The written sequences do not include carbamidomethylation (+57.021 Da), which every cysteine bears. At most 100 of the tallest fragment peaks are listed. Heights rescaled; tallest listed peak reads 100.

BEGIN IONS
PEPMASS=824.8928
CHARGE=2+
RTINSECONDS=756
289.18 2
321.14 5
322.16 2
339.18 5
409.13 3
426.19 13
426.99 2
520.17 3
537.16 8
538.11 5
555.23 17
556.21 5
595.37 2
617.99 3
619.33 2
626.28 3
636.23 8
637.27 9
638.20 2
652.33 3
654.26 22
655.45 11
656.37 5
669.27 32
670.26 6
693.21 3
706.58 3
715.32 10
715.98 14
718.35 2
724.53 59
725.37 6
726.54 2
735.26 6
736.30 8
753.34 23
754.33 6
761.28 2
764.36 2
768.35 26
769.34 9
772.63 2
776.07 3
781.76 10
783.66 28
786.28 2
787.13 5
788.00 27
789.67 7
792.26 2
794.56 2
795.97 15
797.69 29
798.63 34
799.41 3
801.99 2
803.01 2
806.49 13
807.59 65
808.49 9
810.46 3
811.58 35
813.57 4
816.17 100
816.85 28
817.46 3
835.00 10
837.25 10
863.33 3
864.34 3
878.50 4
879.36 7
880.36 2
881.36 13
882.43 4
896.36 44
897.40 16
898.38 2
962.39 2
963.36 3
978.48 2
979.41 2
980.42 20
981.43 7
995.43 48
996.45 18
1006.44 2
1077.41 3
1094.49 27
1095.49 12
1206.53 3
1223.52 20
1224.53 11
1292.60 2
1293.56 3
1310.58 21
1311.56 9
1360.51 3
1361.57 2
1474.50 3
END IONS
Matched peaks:
- 289.18: y2+
- 321.14: b3-H2O+
- 339.18: b3+
- 426.19: y3+ or b4+
- 555.23: y4+ or b5+
- 626.28: a6+
- 636.23: b6-H2O+
- 637.27: b6-NH3+
- 638.20: b6-NH3+ M+1
- 652.33: y5-NH3+
- 654.26: b6+
- 655.45: b6+ M+1
- 669.27: y5+
- 670.26: y5+ M+1
- 715.32: y12-H2O++
- 724.53: y12++
- 735.26: b7-H2O+
- 736.30: b7-NH3+
- 753.34: b7+
- 754.33: b7+ M+1
- 768.35: y6+
- 769.34: y6+ M+1
- 816.17: prec-H2O++
- 816.85: prec-NH3++
- 863.33: b8-H2O+
- 879.36: y7-NH3+
- 880.36: y7-NH3+ M+1
- 881.36: b8+
- 882.43: b8+ M+1
- 896.36: y7+
- 897.40: y7+ M+1
- 962.39: b9-H2O+
- 963.36: b9-NH3+
- 978.48: y8-NH3+
- 980.42: b9+
- 981.43: b9+ M+1
- 995.43: y8+
- 996.45: y8+ M+1
- 1094.49: y9+ or b10+
- 1223.52: b11+ or y10+
- 1292.60: y11-H2O+
- 1293.56: y11-NH3+
- 1310.58: y11+
- 1311.56: y11+ M+1
- 1360.51: b12+
- 1361.57: b12+ M+1
- 1474.50: b13+
Plausible peptides: {"SNHSEVVQVNEHNR": "almost certain"}
Elemental formula: C66H105N25O25 | Calculated mass: 1647.7713 Da | Precursor mass error: -0.2 ppm | Cleavages seen: 8 of 13 | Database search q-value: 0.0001 | Precursor neutral mass: 1647.771 Da | Residues the ladder does not order: S1-N2, S4-V6, N10-H12

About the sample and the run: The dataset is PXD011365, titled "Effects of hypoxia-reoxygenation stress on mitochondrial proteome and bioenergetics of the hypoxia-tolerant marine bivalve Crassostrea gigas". Sample origin: Magallana gigas. Sample conditions: material: gill mitochondria; extract: phosphoprotein-enriched mitochondrial proteins. The peptides come from proteins digested with trypsin. Fragmented using CID. Fragment tolerance: 0.5 m/z.